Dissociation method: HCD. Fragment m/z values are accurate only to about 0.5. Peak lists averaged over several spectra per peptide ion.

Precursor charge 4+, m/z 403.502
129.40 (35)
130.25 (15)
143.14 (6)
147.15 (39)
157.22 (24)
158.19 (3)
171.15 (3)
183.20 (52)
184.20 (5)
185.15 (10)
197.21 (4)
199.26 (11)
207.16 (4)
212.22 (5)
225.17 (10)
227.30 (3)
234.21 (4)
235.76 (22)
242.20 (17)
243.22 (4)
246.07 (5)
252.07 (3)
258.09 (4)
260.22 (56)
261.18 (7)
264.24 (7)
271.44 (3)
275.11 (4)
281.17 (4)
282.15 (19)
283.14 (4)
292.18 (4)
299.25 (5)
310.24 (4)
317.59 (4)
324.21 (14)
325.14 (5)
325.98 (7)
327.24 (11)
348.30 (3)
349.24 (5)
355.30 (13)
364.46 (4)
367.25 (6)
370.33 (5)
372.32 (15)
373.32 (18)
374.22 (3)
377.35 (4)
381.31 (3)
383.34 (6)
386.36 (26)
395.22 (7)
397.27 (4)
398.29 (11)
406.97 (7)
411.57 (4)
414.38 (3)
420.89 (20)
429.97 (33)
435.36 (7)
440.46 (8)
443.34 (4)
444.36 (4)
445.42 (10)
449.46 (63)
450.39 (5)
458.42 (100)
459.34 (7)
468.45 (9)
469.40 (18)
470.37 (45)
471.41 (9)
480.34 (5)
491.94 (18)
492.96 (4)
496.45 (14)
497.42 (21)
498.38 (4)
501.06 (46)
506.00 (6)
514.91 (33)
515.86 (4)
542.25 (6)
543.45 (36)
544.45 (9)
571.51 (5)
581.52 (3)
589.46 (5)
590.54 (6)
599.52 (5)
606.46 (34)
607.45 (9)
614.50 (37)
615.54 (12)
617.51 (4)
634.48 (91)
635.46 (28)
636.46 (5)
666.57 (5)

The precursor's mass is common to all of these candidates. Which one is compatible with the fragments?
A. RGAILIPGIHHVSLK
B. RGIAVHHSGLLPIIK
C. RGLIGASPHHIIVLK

Option B. Number of matched b and y ions: 12 for A, 26 for B and 10 for C.

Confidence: 99%
Fragment ions:
147.15 → y1
235.76 → y4^2
242.20 → y2-H2O
260.22 → y2
299.25 → a3
327.24 → b3
355.30 → y3-H2O
373.32 → y3
374.22 → y3 13C
386.36 → b7^2
398.29 → b4
420.89 → y8^2 or b8-H2O^2
429.97 → b8^2
449.46 → b9-H2O^2
458.42 → b9^2
469.40 → a5
470.37 → y4
471.41 → y4 13C
497.42 → b5
498.38 → b5 13C
514.91 → b10^2
634.48 → b6
635.46 → b6 13C